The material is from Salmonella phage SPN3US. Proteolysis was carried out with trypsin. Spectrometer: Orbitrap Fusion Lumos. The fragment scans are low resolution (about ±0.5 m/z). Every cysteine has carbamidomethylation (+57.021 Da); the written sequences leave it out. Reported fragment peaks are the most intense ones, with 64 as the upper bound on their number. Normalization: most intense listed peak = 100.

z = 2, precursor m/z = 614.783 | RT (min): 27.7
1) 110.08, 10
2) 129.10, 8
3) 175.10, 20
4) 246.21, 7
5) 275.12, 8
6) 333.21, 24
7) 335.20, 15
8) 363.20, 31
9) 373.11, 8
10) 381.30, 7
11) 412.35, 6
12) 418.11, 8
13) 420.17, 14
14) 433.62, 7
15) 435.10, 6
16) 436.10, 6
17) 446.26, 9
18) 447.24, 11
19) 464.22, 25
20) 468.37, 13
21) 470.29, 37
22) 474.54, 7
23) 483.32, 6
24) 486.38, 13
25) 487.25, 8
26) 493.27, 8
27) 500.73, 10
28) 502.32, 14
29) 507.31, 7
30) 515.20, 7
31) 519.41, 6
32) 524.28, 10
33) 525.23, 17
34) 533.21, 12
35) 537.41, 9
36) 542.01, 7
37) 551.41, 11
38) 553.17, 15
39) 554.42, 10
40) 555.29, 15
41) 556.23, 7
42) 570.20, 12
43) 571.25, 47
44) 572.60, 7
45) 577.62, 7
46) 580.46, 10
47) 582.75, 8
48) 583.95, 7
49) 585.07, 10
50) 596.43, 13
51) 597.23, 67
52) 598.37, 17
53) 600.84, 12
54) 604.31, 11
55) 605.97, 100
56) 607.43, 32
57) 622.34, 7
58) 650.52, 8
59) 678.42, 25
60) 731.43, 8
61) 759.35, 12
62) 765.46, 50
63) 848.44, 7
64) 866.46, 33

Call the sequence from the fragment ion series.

For precursor m/z 614.783 and charge 2+: neutral mass 1227.551 Da.

Here is the y series, read from the C-terminus and starting from water plus a proton (19.018):
y1 175.10: +156.08 = R
y2 246.21: +71.11 = A
y3 333.21: +87.00 = S
y4 470.29: +137.08 = H
y5 607.43: +137.14 = H
y6 678.42: +70.99 = A
y7 765.46: +87.04 = S
y8 866.46: +101.00 = T
Delta mass, final y ion to intact peptide (MH+): 362.10 = residues not identified by this step

b ions, from the N-terminus, starting at a proton (1.007):
b? 363.20: +362.19 = residues not identified by this step
b? 464.22: +101.02 = T
b? 622.34: +158.12 = maybe A + S, or G + T; order not shown
b? 759.35: +137.01 = H

These singly charged ions give only part of the sequence: [362.19]TSAHHSAR.

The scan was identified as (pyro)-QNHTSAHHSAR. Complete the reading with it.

362.19 = (pyro)-QNH (calculated 362.134)
The whole peptide comes to 1227.549 Da, against 1227.551 measured.

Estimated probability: 99%
Fragment annotation:
110.08 immonium H
175.10 y1
246.21 y2
333.21 y3
335.20 a3
363.20 b3
446.26 b4-H2O
447.24 b4-NH3
464.22 b4
470.29 y4
502.32 y9^2
533.21 b5-H2O
604.31 b6-H2O
605.97 p-H2O^2
607.43 y5
622.34 b6
678.42 y6
759.35 b7
765.46 y7
848.44 y8-H2O
866.46 y8